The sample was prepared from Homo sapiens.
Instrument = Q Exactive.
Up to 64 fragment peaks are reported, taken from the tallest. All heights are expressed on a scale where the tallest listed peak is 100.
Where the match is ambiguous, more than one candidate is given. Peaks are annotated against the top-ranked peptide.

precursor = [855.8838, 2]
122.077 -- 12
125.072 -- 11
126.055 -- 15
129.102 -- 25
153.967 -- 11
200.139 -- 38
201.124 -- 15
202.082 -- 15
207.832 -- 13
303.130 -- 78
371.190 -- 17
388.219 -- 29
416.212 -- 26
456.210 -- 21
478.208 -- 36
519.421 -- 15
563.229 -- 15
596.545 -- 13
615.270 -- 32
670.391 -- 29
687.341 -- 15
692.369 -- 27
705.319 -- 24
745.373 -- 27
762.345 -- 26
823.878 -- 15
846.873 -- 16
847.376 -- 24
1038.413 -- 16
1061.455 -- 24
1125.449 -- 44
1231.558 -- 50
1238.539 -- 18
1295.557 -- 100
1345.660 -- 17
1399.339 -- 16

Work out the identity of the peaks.
- y4, 478.208
- y5, 615.270
- y6, 762.345
- y8, 1038.413
- y9, 1125.449
- y9(2+), 563.229
- y10, 1238.539
- y11, 1295.557
- b3, 303.130
- b4, 416.212
- y1-H2O, 129.102
- y9-CH4SO, 1061.455
- y11-CH4SO, 1231.558
- b5-NH3, 456.210
- a4, 388.219
- parent-CH4SO(2+), 823.878
- parent-H2O(2+), 846.873
- parent-NH3(2+), 847.376
- LS internal, 201.124
- SN internal, 202.082

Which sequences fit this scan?
TSNIGLSM(ox)EFHGNC(cam)K (firm, 99%)

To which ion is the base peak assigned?
The ion y11 gives the peak at m/z 1295.557; it corresponds to the last 11 residues (GLSMEFHGNCK), charge 1+.